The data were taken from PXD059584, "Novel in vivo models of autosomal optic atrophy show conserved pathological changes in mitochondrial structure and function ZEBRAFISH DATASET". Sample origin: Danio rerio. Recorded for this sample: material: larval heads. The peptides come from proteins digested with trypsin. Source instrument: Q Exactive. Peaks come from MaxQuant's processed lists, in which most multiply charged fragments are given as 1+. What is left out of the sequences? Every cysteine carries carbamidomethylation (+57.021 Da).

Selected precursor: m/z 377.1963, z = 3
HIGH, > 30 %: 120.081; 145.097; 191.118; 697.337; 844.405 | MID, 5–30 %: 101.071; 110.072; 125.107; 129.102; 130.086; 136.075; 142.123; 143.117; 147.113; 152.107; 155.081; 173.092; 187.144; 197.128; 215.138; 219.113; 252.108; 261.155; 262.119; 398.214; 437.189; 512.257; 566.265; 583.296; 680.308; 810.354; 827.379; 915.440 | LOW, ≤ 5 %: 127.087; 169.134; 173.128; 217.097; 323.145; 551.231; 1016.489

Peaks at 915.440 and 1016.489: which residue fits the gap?
A difference of 101.049 is observed; it matches threonine (T), residue mass 101.048.

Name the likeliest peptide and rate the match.
LTAFNANHNK (almost certain)

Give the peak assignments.
147.11: y1 | 261.16: y2 | 398.21: y3 | 512.26: y4 | 583.30: y5 | 697.34: y6 | 844.41: y7 | 915.44: y8 | 1016.49: y9 | 215.14: b2 | 129.10: y1-H2O | 130.09: y1-NH3 | 566.27: y5-NH3 | 680.31: y6-NH3 | 827.38: y7-NH3 | 197.13: b2-H2O | 187.14: a2 | 145.10: internal TA-CO | 155.08: internal TA-H2O | 173.09: internal TA | 191.12: internal AF-CO | 219.11: internal AF | 252.11: internal NH | 262.12: internal FN | 323.15: internal ANH | 437.19: internal NANH | 110.07: imm. H | 120.08: imm. F

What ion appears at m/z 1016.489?
The ion observed at m/z 1016.489 is y9. It represents the last 9 residues (TAFNANHNK), charge 1+.

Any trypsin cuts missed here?
Zero missed sites.

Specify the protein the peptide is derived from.
Mimecan (ogna, Q5BLC1), residues 184 to 193.

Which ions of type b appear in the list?
b2.